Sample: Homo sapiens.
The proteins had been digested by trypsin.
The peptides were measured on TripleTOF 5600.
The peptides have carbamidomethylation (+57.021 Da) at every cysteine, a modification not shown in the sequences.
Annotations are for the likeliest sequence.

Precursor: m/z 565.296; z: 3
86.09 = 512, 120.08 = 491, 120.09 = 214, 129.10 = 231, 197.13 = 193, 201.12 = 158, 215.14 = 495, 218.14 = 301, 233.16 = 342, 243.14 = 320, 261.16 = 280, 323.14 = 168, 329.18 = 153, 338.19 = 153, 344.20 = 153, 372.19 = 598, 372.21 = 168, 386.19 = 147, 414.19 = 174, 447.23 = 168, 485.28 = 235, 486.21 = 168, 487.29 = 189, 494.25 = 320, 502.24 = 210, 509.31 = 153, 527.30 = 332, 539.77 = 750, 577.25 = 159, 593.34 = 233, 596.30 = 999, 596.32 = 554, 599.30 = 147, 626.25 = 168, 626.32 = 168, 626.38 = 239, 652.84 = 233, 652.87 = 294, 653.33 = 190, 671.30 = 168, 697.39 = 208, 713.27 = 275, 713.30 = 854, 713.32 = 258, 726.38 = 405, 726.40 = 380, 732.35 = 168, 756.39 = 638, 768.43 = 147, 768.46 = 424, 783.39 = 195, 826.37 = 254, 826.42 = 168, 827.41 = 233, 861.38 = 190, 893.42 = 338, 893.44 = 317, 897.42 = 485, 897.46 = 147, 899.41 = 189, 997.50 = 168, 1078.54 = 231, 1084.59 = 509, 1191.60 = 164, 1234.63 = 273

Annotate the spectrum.
- y2 +AK, 218.14
- y4 +FE, 494.25
- y6 +YV, 756.39
- y7 +H, 893.44
- y7++, 447.23
- y9 +GQ, 1078.54
- y9++, 539.77
- y10 +L, 1191.60
- y10++, 596.30
- y11++ +L, 652.84
- y12++ +F, 726.38
- b2 +EL, 243.14
- y1-H2O, 129.10
- y2-NH3, 201.12
- y3-H2O, 329.18
- y8-H2O++, 502.24
- b3-H2O, 372.19
- b4-H2O, 485.28
- a2, 215.14
- internal GQH, 323.14
- immonium L/I, 86.09
- immonium F, 120.08

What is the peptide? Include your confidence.
  ELFLLGQHYVFEAK (confident)

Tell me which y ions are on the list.
y2, y4, y6, y7, y9, y10, y11 and y12.

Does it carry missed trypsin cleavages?
It has none.